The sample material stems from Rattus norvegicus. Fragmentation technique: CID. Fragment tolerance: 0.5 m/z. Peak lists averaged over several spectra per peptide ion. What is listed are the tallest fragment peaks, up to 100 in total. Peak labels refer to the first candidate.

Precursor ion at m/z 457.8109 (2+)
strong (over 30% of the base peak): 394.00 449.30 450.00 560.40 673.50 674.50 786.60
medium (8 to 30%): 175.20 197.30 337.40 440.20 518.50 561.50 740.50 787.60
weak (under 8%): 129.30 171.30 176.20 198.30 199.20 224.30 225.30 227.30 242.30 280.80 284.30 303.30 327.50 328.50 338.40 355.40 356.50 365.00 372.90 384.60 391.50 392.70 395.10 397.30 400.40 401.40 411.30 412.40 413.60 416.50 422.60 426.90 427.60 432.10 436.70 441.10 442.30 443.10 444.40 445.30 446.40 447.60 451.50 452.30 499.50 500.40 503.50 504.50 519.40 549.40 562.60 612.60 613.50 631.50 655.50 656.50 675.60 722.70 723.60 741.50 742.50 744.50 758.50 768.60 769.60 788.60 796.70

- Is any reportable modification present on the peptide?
  None to report.

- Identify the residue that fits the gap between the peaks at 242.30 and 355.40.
  The gap equals 113.10 and corresponds to leucine or isoleucine (L/I), which has a residue mass of 113.08.

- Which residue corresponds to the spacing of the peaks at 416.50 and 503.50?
  A residue mass of 87.03, that of serine (S), matches the observed gap of 87.00.

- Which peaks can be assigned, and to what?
  y1 +R = 175.20, y3 +LK = 416.50, y4 +S = 503.50, y5 +G = 560.40, y6 +I = 673.50, y7 +I = 786.60, y7++ = 394.00, b2 +KI = 242.30, b3 +I = 355.40, b4 +G = 412.40, b6 +SL = 612.60, b7 +K = 740.50, b2-H2O = 224.30, b2-NH3 = 225.30, b3-H2O or y6++ = 337.40, parent-H2O++ = 449.30, b3 isotope = 356.50, y4 isotope = 504.50, y5 isotope = 561.50, y6 isotope = 674.50, b7 isotope = 741.50, y7 isotope = 787.60

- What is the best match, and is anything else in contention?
  KIIGSLKR (very high)

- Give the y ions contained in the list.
  y1, y3, y4, y5, y6 and y7.

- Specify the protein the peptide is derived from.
  Regulator of microtubule dynamics protein 2 (Rmdn2, Q498D5), residues 405 to 412.

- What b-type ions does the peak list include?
  b2, b3, b4, b6 and b7.

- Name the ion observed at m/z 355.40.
  mz=355.40; ion=b3; description=the first 3 residues (KII), charge 1+